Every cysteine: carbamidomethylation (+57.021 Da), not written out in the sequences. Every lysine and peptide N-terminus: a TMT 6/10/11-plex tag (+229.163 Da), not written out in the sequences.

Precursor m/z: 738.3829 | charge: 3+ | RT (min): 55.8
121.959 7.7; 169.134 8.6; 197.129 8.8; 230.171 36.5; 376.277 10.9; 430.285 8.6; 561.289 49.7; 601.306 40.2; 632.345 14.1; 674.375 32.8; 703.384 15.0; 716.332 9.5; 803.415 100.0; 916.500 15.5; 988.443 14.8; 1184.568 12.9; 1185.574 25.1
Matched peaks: y6 (601.306); y7 +D (716.332); y10 +NSA (988.443); y12 +PV (1184.568); b3 +MAE (561.289); b4 +I (674.375); b5 +E (803.415); b6 +I (916.500); int(PV-CO) (169.134); int(PV) (197.129); intact tag (230.171)
Peptide: MAEIEIIPVNSADAGNPSR, probability 90%
Error: -4.2 ppm
Bonds covered: 8 of 18
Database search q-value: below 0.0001

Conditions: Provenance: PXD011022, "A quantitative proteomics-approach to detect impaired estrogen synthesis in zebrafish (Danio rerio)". The sample was prepared from Danio rerio. Sample details: material: testis; time: 21 days exposure. The proteins had been digested by trypsin. Which instrument? Q Exactive.